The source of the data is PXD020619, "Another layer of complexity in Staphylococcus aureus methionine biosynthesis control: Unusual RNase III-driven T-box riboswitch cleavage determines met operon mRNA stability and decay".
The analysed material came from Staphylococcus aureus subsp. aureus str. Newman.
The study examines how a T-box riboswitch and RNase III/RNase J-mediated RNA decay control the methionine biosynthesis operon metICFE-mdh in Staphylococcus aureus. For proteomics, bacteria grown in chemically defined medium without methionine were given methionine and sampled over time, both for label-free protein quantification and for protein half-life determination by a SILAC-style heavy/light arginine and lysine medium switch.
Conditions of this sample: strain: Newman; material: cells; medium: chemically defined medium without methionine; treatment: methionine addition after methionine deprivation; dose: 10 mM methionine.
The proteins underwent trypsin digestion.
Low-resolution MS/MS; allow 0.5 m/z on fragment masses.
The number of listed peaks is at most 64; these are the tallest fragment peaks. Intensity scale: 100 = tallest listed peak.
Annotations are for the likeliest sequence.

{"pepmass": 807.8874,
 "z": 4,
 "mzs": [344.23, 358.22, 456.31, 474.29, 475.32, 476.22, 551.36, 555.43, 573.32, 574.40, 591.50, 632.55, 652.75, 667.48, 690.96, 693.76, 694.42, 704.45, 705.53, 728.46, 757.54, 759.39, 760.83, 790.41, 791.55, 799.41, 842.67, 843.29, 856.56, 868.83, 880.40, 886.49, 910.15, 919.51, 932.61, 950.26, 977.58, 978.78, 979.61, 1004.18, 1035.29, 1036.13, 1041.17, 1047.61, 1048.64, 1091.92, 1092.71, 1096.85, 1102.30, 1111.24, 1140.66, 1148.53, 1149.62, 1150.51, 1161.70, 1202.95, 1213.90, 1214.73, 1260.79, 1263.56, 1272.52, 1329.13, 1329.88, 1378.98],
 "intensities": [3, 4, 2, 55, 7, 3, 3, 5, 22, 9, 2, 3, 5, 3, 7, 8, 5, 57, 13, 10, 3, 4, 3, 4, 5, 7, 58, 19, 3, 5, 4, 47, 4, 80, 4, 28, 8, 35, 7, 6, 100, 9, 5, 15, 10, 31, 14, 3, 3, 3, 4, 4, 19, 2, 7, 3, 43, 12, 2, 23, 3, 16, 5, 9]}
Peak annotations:
mz,ion
474.29,y4
573.32,y5 +V
704.45,y6 +M
932.61,y8 +EV
1047.61,y9 +D
977.58,b8
1149.62,b10 +TA
950.26,b16++
978.78,b17++ +G
1035.29,b18++ +L
1091.92,b19++ +I
728.46,b19+++
1213.90,b21++ +DE
1263.56,b22++ +V
842.67,b22+++
886.49,b23+++ +M
919.51,b24+++ +V
456.31,y4-H2O
555.43,y5-H2O
475.32,y4 isotope
574.40,y5 isotope
705.53,y6 isotope
1048.64,y9 isotope
1150.51,b10 isotope
Sequence: DTDRDNFLTAEEAKEYGLIDEVMVPETK
Confidence in the match: fairly confident, 90%
Mods: none
Molecular formula: C139H218N34O52S
Calculated monoisotopic mass: 3227.5180 Da
Error: +0.8 ppm
Explained intensity: 76%
Bonds covered: 11 of 27
Protein match: ATP-dependent Clp protease proteolytic subunit (clpP, A6QF76)
Protein's organism: Staphylococcus aureus